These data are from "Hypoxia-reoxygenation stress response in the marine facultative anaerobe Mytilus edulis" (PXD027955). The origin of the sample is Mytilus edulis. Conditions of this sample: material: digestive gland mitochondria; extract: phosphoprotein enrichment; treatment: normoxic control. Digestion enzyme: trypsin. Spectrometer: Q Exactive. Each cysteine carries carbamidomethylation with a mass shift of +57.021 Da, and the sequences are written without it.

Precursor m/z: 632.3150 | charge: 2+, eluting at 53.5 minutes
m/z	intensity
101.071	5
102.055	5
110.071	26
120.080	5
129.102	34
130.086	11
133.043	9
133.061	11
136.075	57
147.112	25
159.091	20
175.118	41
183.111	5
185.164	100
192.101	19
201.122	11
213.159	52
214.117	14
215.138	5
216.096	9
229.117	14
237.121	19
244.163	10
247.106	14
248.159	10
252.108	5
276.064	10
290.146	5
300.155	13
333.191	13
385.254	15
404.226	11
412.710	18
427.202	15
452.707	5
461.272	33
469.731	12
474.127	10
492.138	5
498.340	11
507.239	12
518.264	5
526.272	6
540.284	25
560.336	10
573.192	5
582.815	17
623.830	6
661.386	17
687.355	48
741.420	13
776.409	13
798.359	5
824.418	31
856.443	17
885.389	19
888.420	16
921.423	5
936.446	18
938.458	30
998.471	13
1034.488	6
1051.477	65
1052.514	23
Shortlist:
1. VLDCDTVSQVK | 99%
Formula: C52H90N14O20S | Monoisotopic mass: 1262.6177 Da | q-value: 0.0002 | Source protein: PLXNA (MEDL_1020, A0A8S3PQ76) | Protein positions: 1102-1112 | Organism: Mytilus edulis | Neutral mass: 1262.615 Da
Fragment annotation: {"y1": 147.112, "y4": 461.272, "y5": 560.336, "y6": 661.386, "y7": 776.409, "y8": 936.446, "y9": 1051.477, "b2": 213.159, "y1-H2O": 129.102, "y1-NH3": 130.086, "a2": 185.164, "internal DCDT": 492.138, "immonium Q": 101.071, "immonium C(cam)": 133.043}
Likely co-fragmented peptide: VLLNHFIHDR (2+), giving y1 175.118, y2 290.146, y3 427.202, y4 540.284, y5 687.355, y6 824.418, y7 938.458